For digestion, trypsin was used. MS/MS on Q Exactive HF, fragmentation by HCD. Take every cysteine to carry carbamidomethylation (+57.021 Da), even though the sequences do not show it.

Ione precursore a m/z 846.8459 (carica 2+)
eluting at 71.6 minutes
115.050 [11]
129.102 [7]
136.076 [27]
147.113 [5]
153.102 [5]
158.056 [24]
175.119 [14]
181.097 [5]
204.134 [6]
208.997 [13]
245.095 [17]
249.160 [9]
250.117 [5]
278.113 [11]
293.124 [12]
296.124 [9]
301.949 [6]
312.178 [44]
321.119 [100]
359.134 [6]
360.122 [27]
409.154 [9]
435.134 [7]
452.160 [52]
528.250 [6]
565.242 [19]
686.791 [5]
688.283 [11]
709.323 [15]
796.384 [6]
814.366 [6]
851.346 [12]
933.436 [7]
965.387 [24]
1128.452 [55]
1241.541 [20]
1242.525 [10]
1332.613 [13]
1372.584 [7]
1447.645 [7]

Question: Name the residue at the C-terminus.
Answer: R (arginine).

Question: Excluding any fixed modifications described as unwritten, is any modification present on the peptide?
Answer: Yes - carbamylation on the N-terminus.

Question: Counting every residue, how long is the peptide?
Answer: It contains 12 residues.

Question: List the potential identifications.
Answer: (+43.01)-NYMIYNYCTDHR
Match confidence: 90%

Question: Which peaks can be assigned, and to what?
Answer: 175.119 (y1); 312.178 (y2); 528.250 (y4); 688.283 (y5); 851.346 (y6); 965.387 (y7); 1128.452 (y8); 1241.541 (y9); 1372.584 (y10); 686.791 (y10^2); 158.056 (b1); 321.119 (b2); 452.160 (b3); 565.242 (b4); 435.134 (b3-NH3); 293.124 (a2); 250.117 (int YN-CO); 278.113 (int YN); 136.076 (imm Y)